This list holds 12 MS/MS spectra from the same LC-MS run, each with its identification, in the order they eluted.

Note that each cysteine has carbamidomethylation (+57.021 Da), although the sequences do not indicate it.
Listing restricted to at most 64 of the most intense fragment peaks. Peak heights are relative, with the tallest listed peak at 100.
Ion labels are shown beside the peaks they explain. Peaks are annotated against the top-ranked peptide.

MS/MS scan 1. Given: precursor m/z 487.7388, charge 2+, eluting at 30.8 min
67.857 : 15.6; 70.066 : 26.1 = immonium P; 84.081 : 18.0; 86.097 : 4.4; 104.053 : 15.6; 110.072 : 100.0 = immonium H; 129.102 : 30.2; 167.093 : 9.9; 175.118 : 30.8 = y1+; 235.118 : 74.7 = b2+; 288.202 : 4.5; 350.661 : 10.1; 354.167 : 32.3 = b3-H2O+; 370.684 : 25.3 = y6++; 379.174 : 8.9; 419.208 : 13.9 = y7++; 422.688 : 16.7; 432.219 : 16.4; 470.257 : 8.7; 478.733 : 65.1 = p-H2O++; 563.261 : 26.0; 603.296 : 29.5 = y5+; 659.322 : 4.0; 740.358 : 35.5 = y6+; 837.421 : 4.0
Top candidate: HPHGGWQR
Match confidence: 0.98
Alternatives: none
Bond coverage: 4 of 7 | Observed mass: 973.463 Da

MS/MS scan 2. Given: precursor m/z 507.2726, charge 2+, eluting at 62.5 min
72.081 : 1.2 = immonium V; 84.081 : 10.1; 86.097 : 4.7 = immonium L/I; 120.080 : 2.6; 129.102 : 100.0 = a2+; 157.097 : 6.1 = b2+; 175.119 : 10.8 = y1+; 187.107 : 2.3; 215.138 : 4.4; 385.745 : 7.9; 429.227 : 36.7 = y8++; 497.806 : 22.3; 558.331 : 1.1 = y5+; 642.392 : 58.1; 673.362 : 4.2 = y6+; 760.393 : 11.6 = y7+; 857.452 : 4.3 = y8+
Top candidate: GVPSDAQALR
Match confidence: 0.99
Alternatives: none
Bond coverage: 5 of 9 | Observed mass: 1012.531 Da

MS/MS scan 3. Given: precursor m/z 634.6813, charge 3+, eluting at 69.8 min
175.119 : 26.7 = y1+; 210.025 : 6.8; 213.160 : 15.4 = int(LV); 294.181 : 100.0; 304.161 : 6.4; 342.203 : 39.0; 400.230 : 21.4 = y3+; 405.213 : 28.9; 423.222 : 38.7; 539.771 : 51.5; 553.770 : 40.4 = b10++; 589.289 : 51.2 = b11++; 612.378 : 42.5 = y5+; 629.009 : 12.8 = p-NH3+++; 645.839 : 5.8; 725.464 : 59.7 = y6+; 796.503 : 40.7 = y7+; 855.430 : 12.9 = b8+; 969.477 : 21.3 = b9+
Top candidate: VRTPQGTDNHAILVPQR
Match confidence: 0.90
Alternatives: none
Bond coverage: 7 of 16 | Observed mass: 1901.022 Da

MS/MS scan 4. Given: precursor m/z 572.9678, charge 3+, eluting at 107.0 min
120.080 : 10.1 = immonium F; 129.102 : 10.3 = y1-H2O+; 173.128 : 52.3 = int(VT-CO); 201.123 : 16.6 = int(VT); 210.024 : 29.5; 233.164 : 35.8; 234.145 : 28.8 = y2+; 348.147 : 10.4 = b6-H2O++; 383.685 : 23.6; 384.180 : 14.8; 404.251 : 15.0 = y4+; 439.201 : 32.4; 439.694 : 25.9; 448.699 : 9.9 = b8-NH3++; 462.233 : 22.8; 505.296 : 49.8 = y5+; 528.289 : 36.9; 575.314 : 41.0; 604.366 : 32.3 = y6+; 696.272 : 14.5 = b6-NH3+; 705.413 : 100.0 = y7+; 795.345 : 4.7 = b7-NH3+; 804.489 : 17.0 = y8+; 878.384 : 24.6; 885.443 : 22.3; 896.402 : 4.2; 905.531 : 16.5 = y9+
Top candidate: QFQHDGVTVTVTGISK
Match confidence: 0.90
Alternatives: none
Bond coverage: 7 of 15 | Observed mass: 1715.882 Da

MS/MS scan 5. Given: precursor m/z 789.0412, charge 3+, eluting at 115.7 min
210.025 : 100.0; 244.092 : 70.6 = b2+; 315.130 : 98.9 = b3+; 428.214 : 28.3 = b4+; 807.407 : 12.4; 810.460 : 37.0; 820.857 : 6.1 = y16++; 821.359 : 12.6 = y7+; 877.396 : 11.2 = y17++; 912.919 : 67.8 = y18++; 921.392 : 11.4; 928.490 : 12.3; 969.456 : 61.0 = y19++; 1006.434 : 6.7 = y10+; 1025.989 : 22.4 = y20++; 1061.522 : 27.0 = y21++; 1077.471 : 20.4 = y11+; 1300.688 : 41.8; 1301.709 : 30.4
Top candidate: DQALIAISHAHMAGGAVSEDSER
Match confidence: 0.90
Alternatives: none
Bond coverage: 9 of 22 | Observed mass: 2364.102 Da

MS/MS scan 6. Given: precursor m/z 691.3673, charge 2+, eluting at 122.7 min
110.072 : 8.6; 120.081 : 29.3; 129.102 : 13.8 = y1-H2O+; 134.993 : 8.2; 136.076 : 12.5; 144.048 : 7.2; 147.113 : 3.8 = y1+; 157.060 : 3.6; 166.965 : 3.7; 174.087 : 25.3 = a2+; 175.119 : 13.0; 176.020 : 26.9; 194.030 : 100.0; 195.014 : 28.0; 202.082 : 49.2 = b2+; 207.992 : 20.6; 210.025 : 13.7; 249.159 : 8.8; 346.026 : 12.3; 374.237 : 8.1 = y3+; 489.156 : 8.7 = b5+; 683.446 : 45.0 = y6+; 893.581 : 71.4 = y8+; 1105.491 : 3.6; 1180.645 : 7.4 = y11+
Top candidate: NSDGDPLPVIVQK
Match confidence: 0.90
Alternatives: none
Bond coverage: 5 of 12 | Observed mass: 1380.720 Da

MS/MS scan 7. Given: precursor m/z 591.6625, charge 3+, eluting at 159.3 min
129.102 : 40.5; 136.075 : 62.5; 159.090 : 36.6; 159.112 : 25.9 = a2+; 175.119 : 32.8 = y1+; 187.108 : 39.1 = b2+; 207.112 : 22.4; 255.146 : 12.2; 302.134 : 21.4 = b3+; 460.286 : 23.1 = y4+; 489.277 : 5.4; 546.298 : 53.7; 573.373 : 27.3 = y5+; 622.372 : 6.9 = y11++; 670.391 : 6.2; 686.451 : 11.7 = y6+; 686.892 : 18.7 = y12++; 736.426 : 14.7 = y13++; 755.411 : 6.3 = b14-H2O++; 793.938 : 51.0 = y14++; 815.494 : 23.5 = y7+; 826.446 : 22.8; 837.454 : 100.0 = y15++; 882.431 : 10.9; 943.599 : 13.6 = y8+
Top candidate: VSDVETAQKEILTIAR
Match confidence: 0.99
Alternatives: none
Bond coverage: 11 of 15 | Observed mass: 1771.966 Da

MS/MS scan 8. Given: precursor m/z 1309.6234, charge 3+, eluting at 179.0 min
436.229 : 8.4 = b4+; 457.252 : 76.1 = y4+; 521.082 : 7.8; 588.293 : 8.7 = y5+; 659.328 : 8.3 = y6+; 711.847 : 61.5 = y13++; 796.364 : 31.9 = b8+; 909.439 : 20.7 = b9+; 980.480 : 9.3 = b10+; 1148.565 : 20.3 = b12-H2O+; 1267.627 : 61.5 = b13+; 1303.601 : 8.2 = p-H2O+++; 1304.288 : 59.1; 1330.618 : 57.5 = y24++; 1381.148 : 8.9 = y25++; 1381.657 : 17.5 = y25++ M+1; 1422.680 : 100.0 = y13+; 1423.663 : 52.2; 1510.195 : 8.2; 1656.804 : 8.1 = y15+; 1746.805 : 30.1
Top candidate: NIAHSSADIASVTPFTNNGELMSFPQSQVSHAMPNAR
Match confidence: 0.90
Alternatives: none
Bond coverage: 11 of 36 | Observed mass: 3925.848 Da

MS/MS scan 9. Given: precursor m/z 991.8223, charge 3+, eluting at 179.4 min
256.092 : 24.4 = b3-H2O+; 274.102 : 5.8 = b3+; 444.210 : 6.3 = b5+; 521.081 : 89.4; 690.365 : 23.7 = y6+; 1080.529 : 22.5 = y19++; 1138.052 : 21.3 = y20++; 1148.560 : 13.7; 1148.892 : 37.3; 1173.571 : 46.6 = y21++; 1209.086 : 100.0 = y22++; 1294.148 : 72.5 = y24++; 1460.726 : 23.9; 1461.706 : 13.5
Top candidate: DTGIGIAADQQQAIFGAFHQVDGTSNRR
Match confidence: 0.90
Alternatives: none
Bond coverage: 8 of 27 | Observed mass: 2972.445 Da

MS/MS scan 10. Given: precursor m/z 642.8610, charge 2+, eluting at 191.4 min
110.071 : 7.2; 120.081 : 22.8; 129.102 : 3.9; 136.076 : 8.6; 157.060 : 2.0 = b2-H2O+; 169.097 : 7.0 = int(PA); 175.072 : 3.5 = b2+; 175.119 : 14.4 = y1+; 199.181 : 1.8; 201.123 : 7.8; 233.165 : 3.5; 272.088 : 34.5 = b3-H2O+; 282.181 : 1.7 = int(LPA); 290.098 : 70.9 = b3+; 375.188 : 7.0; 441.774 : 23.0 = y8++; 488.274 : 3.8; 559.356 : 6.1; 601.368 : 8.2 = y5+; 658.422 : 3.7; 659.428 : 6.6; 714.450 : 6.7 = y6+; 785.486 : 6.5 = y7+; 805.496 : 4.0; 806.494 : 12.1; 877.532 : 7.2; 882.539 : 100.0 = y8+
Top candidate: SSDLPALIELAR
Match confidence: 0.99
Alternatives: none
Bond coverage: 7 of 11 | Observed mass: 1283.707 Da

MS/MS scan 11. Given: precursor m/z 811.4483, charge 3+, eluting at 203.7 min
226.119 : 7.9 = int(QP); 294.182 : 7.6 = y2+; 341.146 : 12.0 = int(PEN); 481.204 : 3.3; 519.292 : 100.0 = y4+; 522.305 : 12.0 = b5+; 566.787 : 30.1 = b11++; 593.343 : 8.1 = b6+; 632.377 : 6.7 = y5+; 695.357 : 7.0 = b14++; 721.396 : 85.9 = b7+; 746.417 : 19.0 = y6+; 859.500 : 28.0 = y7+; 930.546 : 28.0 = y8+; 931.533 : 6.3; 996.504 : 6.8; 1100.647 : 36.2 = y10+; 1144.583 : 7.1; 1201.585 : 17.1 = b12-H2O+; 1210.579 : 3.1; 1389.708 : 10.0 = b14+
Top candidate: HGTLLAQPENASLGLALNLPQFK
Match confidence: 0.99
Alternatives: none
Bond coverage: 12 of 22 | Observed mass: 2431.323 Da

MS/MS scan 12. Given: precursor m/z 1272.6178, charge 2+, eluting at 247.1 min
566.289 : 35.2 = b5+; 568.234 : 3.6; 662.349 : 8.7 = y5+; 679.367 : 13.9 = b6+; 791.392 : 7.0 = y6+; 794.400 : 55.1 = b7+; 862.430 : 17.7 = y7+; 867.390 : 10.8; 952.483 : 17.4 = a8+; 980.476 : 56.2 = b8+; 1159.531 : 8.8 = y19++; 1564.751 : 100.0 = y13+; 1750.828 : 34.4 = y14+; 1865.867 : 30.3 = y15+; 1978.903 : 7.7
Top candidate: LISHDIDWPEDFTIAECLLEK
Match confidence: 0.90
Alternatives: none
Bond coverage: 8 of 20 | Observed mass: 2543.221 Da

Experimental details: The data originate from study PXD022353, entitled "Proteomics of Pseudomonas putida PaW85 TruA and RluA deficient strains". Sample origin: Pseudomonas putida KT2440. Conditions of this sample: strain: PaW85 (KT2440 isogenic); material: whole cells; genotype: wild type; medium: M9 glucose + casamino acids; time: mid-log phase. Proteolytic enzyme: trypsin. MS used: LTQ Orbitrap XL.